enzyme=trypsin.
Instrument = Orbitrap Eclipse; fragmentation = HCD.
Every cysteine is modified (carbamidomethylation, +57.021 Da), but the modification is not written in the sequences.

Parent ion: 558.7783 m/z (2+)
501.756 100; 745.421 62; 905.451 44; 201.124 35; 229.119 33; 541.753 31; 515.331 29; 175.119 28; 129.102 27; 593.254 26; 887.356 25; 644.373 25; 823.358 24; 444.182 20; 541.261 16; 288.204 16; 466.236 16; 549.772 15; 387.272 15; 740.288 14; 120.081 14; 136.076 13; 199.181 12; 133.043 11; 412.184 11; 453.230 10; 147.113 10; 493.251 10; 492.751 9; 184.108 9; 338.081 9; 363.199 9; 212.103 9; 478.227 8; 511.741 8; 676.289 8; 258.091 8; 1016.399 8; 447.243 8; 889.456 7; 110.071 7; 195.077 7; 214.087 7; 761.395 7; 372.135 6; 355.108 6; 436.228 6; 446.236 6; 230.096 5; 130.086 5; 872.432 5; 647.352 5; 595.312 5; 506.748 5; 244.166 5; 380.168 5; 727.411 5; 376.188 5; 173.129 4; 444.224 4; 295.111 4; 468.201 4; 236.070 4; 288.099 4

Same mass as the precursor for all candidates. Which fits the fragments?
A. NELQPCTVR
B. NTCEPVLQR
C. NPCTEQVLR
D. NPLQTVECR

Candidate C.

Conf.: 0.99
Labelled peaks:
175.119 → y1
288.204 → y2
387.272 → y3
515.331 → y4
644.373 → y5
745.421 → y6
905.451 → y7
453.230 → y7^2
501.756 → y8^2
212.103 → b2
372.135 → b3
727.411 → y6-H2O
444.224 → y7-H2O^2
492.751 → y8-H2O^2
195.077 → b2-NH3
355.108 → b3-NH3
184.108 → a2
549.772 → p-H2O^2
230.096 → int(PC-CO)
258.091 → int(PC)
133.043 → imm C(cam)
493.251 → y8-H2O^2+i
Another precursor seems to contribute: VEFM[+15.9949]DDTSR/2 at m/z 558.24, with b2 229.119, y3 363.199, b3 376.188, y4 478.227, y5 593.254, y6 740.288, y7 887.356, y8 1016.399